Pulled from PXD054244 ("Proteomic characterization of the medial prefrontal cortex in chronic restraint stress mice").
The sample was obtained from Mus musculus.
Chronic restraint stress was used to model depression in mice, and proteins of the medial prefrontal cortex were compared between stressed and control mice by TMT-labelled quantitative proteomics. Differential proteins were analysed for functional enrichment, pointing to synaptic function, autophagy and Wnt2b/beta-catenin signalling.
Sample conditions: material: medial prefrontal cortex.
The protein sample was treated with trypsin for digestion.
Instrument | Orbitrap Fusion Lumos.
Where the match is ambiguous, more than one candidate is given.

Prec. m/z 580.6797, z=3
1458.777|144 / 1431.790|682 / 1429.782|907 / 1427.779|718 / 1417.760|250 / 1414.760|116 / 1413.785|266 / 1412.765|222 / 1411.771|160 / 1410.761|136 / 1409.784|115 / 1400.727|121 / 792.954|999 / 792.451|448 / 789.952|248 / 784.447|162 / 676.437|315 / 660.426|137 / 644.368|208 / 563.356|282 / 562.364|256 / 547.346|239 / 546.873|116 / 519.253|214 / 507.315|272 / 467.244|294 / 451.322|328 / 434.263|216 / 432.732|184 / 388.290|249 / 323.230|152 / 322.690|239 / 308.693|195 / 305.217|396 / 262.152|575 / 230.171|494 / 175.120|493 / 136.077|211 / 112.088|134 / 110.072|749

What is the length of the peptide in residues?
Its length is 9 residues.

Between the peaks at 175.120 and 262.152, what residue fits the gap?
Taking the difference yields 87.032, in agreement with serine (S), residue mass 87.032.

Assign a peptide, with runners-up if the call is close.
(+304.21)-EILK(+304.21)EQESR, 99%

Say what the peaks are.
ion	m/z
Imm-R-NH3	112.088
y1	175.120
y2	262.152
whole tag	305.217
b1	434.263
y4	519.253
b4^2	546.873
b2	547.346
b3	660.426